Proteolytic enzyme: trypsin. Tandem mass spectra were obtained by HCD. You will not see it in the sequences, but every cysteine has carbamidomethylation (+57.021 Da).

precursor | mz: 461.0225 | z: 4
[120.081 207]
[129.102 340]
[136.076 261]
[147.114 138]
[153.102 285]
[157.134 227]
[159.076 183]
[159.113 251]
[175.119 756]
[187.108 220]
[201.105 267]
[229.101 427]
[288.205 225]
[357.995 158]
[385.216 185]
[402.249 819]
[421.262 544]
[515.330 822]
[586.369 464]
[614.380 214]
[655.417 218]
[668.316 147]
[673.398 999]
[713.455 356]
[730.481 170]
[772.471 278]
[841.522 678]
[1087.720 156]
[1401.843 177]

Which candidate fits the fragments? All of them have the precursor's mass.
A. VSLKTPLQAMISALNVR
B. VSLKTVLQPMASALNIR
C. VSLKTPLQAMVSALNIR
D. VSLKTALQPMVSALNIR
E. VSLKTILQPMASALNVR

The answer is D, VSLKTALQPMVSALNIR. Matches (b and y ions) = 3 for A, 7 for B, 8 for C, 11 for D and 2 for E.

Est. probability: 0.99
What each peak is: {"175.12": "y1", "288.21": "y2", "402.25": "y3", "515.33": "y4", "586.37": "y5", "673.40": "y6", "772.47": "y7", "187.11": "b2", "713.46": "b7", "841.52": "b8", "421.26": "b8 2+", "385.22": "y3-NH3", "159.11": "a2", "159.08": "internal SA", "201.11": "internal PM-CO", "229.10": "internal PM"}